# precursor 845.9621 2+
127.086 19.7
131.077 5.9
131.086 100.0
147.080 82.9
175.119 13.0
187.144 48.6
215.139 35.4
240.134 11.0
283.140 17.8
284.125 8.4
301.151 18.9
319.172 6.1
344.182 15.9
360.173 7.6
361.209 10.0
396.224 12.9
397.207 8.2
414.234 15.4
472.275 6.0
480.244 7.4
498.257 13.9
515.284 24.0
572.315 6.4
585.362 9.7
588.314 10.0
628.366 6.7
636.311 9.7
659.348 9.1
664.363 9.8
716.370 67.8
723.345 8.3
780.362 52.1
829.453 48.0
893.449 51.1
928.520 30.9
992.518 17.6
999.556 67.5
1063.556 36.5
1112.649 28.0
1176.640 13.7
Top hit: TIEK[Carbamyl]IAVLGSGIM[Oxidation]GSR
Reliability: 0.90
Elemental formula: C71H127N21O24S | Mass error: +0.8 ppm | Share of listed intensity explained: 66% | Bonds covered: 11 of 15 | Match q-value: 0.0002 | Organism: Echinicola pacifica | Order not shown by the fragments: T1-I2, G11-M13, G14-S15
Peak identities:
  175.119 y1
  319.172 y3
  636.311 y6
  723.345 y7
  780.362 y8
  893.449 y9
  992.518 y10
  1063.556 y11
  1176.640 y12
  215.139 b2
  344.182 b3
  515.284 b4
  628.366 b5
  572.315 y6-CH4SO
  659.348 y7-CH4SO
  716.370 y8-CH4SO
  829.453 y9-CH4SO
  928.520 y10-CH4SO
  999.556 y11-CH4SO
  1112.649 y12-CH4SO
  498.257 b4-NH3
  187.144 a2
  396.224 int(IEK[Carbamyl]-H2O)
  414.234 int(IEK[Carbamyl])

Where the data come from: Proteolysis: trypsin.